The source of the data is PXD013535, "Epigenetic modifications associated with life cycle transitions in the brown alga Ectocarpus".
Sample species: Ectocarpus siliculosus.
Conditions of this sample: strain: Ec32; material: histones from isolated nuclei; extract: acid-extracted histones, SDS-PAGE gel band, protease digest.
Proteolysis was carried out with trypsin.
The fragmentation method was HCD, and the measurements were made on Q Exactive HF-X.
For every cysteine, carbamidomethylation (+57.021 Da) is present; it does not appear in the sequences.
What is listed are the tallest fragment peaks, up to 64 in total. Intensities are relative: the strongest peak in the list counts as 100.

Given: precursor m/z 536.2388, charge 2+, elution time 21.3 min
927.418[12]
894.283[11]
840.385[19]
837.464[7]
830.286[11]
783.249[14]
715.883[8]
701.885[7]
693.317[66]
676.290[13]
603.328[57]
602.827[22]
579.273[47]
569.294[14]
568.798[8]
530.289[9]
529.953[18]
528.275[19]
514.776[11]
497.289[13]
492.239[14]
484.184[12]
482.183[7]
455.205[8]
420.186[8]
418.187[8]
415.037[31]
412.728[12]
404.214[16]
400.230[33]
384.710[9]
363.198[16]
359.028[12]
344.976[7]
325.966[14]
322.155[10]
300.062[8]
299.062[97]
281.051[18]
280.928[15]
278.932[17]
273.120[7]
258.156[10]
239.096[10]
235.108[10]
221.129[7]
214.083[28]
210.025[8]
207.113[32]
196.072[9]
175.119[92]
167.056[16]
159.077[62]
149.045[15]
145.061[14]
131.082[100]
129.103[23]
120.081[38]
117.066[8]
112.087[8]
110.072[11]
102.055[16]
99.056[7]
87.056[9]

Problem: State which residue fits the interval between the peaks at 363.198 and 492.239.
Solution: gap=129.041; residue=glutamate (E); residue mass=129.043

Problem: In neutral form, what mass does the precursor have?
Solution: That works out to 1070.463 Da: (m/z − 1.00728) × 2.

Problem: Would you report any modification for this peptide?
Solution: Negative.

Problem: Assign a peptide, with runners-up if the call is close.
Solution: GSSFNSETSR
Posterior probability: 99%

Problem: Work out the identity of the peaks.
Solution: 175.119 is y1, 363.198 is y3, 492.239 is y4, 579.273 is y5, 693.317 is y6, 840.385 is y7, 927.418 is y8, 145.061 is b2, 676.290 is y6-NH3, 455.205 is y8-H2O^2, 214.083 is b3-H2O, 117.066 is a2, 87.056 is Imm-N, 102.055 is Imm-E, 112.087 is Imm-R-NH3, 120.081 is Imm-F

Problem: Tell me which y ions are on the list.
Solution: y1, y3, y4, y5, y6, y7 and y8.

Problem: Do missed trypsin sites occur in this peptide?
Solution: Zero.

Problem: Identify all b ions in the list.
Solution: b2.